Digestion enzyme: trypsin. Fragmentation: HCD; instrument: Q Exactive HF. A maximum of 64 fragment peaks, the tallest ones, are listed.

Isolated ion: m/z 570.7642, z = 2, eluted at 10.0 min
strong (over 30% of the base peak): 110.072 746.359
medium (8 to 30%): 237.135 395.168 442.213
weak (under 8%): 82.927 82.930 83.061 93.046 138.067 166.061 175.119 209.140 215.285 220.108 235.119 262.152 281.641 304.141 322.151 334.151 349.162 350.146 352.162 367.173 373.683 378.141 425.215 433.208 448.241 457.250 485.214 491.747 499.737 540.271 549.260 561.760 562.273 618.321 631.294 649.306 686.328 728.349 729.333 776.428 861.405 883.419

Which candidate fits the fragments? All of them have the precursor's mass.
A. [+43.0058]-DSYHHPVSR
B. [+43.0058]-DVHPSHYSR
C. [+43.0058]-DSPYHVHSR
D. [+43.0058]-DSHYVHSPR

Which one? B, [+43.0058]-DVHPSHYSR. A count of matched b and y ions gives 3 for A, 12 for B, 3 for C and 2 for D.

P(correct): 85%
Labelled peaks:
y6: 746.359
H immonium: 110.072
VH internal: 237.135
y7(2+): 442.213
b3: 395.168
y7-H2O(2+): 433.208
y5: 649.306
y6(2+): 373.683
y1: 175.119
y6-NH3: 729.333
y6-H2O: 728.349
a3: 367.173
y7: 883.419
HP internal: 235.119
VH-CO internal: 209.140
y8(2+): 491.747
y4: 562.273
y3: 425.215
PSHY internal: 485.214
precursor-H2O(2+): 561.760
HPS internal: 322.151
y2: 262.152
HPS-H2O internal: 304.141
y4(2+): 281.641
y5-H2O: 631.294